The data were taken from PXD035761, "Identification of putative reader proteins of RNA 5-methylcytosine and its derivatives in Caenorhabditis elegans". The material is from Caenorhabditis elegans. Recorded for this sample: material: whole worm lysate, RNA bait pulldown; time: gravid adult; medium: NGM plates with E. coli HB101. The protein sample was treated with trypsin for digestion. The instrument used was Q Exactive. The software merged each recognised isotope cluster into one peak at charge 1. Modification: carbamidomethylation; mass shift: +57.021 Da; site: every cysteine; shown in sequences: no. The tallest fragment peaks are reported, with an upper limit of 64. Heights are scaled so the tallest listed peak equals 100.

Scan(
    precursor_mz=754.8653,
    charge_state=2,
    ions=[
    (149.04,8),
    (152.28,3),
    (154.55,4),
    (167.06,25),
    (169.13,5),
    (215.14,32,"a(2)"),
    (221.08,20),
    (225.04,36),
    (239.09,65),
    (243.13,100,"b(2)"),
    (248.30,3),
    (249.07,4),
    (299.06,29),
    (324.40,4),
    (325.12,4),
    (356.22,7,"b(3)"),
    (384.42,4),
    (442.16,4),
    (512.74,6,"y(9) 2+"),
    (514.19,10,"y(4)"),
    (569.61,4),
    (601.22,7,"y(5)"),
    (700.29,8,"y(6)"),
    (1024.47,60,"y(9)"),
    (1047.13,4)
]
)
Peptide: LEIEPVQVSHDQD
Confidence: 99%
Error: +0.4 ppm; Explained intensity: 51%; Backbone bonds with an ion: 6 of 12; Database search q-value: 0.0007; Species: Caenorhabditis elegans; Neutral mass: 1507.716 Da; Residues whose order the peaks leave open: L1-E2, P5-Q7, H10-D13